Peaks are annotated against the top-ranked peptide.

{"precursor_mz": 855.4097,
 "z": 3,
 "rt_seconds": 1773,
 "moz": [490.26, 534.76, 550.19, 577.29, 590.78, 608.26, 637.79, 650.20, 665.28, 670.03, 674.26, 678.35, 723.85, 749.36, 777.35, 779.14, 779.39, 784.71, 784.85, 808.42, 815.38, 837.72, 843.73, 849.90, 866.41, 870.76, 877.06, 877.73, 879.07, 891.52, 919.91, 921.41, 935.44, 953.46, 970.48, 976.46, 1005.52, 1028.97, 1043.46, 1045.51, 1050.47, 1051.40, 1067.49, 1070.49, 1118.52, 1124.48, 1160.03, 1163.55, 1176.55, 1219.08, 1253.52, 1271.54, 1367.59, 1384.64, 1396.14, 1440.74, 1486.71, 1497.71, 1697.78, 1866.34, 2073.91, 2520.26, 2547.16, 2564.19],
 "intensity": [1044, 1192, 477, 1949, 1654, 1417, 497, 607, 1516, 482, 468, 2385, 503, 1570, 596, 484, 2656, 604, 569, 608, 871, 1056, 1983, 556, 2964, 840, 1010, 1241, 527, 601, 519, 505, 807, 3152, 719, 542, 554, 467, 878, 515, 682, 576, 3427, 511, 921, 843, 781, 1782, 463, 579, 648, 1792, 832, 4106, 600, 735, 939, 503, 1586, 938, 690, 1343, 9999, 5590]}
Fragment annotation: 2564.19: precursor, 1384.64: b12, 1067.49: y10, 953.46: y9, 866.41: y8, 779.39: y7, 678.35: y6, 577.29: y5, 1271.54: b11, 1163.55: y11-NH3, 590.78: y11^2, 749.36: b13^2, 665.28: b6, 608.26: b5, 490.26: y4, 1124.48: b10, 1367.59: b12-NH3, 935.44: y9-H2O, 1440.74: y13, 970.48: y18-NH3^2, 1050.47: y10-NH3, 1253.52: b11-H2O, 849.90: b15^2, 1497.71: b13, 1028.97: b19-H2O^2
Peptide call: VDTYEGDKESFLINSSTTSNQTK (prob. 99%)
Mods: none
Molecular formula: C108H170N28O44
Theoretical neutral mass: 2563.1926 Da
Protein: PKD domain-containing protein (SAMN05444388_101678, A0A1M5H2U2)
Measured neutral mass: 2563.207 Da
Stretches of unproven order: V1-E5, D7-S10, N20-K23

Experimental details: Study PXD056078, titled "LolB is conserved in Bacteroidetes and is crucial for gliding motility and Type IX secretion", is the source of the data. The sample comes from Flavobacterium johnsoniae. The peptides come from proteins digested with trypsin. Spectra were acquired on timsTOF Pro.